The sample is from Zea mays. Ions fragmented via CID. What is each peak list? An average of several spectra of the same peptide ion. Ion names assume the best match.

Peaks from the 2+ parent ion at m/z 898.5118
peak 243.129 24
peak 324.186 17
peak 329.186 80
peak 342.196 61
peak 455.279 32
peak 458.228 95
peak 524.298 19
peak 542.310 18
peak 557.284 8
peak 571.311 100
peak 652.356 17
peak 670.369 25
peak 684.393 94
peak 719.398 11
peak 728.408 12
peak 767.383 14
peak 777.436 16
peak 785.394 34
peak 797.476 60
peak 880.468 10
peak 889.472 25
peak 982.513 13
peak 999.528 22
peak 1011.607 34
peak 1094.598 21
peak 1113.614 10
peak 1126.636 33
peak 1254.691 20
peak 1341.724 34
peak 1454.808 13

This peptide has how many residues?
16 residues.

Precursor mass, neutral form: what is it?
Evaluating 2 × (m/z − 1.00728) gives 1795.009 Da.

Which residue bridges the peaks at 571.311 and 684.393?
A residue mass of 113.084, that of leucine or isoleucine (L/I), matches the observed gap of 113.082.

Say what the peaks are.
  243.129 b2
  324.186 b3-H2O
  329.186 y3
  342.196 b3
  455.279 b4
  458.228 y4
  524.298 b5-H2O
  542.310 b5
  571.311 y5
  652.356 b6-H2O
  670.369 b6
  684.393 y6
  719.398 y13-NH3++
  767.383 b7-H2O
  777.436 y14++
  785.394 b7
  797.476 y7
  880.468 b8-H2O
  982.513 b9-NH3
  999.528 b9
  1011.607 y9
  1094.598 b10-H2O
  1126.636 y10
  1254.691 y11
  1341.724 y12
  1454.808 y13

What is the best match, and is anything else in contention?
ELVLSQDLTLIIEPGR
Confidence: 0.99

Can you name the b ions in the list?
b2, b3, b4, b5, b6, b7 and b9.

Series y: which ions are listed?
y3, y4, y5, y6, y7, y9, y10, y11, y12, y13 and y14.

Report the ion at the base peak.
m/z 571.311 = y5; the last 5 residues (IEPGR), charge 1+.

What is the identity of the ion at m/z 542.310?
The m/z 542.310 peak is b5, meaning the first 5 residues (ELVLS), charge 1+.